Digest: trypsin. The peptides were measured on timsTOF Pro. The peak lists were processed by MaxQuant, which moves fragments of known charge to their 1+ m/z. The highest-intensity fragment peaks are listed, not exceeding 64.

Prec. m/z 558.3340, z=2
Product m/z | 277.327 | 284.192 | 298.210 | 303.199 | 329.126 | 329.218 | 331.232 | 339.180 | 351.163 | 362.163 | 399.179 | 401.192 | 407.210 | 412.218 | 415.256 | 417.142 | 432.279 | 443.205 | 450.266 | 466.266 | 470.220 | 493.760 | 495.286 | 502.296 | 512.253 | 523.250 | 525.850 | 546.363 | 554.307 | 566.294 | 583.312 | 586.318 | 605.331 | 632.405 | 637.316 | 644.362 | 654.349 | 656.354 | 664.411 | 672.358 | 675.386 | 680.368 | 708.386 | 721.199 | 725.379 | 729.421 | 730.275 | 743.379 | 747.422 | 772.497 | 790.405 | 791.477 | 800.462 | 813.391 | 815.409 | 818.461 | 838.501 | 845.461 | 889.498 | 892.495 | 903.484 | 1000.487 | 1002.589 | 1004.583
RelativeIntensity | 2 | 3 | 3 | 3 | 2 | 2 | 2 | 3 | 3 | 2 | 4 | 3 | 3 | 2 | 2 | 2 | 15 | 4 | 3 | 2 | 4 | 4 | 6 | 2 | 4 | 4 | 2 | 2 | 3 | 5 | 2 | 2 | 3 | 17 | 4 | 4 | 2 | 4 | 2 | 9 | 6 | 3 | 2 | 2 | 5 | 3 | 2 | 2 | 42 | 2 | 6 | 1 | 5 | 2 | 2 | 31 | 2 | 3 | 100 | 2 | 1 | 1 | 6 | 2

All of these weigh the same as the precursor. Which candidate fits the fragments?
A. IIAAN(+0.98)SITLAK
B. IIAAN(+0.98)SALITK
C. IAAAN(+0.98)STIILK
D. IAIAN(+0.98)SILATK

Chosen: A (IIAAN(+0.98)SITLAK).

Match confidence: 0.99
Fragment matches:
y3 331.232
y4 432.279
y6 632.405
y7 747.422
y8 818.461
y9 889.498
y10 1002.589
b3 298.210
y4-NH3 415.256
y7-H2O 729.421
y8-H2O 800.462
b5-H2O 466.266